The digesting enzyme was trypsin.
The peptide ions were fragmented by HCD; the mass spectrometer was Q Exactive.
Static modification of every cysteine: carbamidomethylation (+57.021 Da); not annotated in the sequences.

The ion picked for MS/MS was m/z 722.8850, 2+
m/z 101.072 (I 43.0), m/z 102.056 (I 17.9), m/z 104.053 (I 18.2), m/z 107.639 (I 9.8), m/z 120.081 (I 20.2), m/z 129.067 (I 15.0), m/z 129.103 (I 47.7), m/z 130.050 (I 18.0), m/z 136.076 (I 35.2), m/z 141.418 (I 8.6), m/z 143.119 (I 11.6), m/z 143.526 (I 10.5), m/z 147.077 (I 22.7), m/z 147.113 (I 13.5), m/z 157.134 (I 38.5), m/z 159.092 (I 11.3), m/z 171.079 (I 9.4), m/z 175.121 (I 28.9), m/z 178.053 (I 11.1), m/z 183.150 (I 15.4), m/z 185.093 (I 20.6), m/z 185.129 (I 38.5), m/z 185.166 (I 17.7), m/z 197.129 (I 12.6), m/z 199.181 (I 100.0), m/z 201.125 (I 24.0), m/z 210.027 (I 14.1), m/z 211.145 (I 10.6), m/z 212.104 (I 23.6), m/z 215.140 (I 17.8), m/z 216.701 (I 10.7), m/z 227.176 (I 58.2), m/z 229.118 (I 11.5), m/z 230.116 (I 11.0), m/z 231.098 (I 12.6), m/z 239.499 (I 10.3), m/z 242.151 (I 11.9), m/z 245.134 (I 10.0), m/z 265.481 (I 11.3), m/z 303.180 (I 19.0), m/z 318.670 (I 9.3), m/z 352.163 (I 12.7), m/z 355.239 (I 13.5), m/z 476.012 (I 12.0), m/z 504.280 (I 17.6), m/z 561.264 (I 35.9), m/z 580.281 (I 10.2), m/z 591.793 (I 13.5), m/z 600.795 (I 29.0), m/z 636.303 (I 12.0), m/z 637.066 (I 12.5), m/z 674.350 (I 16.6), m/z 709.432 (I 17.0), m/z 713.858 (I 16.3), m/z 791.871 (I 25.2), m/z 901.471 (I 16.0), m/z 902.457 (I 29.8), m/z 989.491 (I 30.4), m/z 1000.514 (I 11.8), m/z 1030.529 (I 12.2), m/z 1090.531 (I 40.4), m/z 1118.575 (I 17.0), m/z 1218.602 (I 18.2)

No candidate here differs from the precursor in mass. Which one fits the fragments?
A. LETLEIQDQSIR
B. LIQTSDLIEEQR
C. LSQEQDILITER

(B)
Totals of matched b and y ions: 1 for A, 10 for B and 2 for C.

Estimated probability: 0.99
Peak annotations:
immonium Q: 101.072
immonium E: 102.056
y1: 175.121
a2: 199.181
b2: 227.176
y2: 303.180
b3: 355.239
y4: 561.264
y10-H2O²⁺: 600.795
y5: 674.350
y7: 902.457
y8: 989.491
y9: 1090.531
y10: 1218.602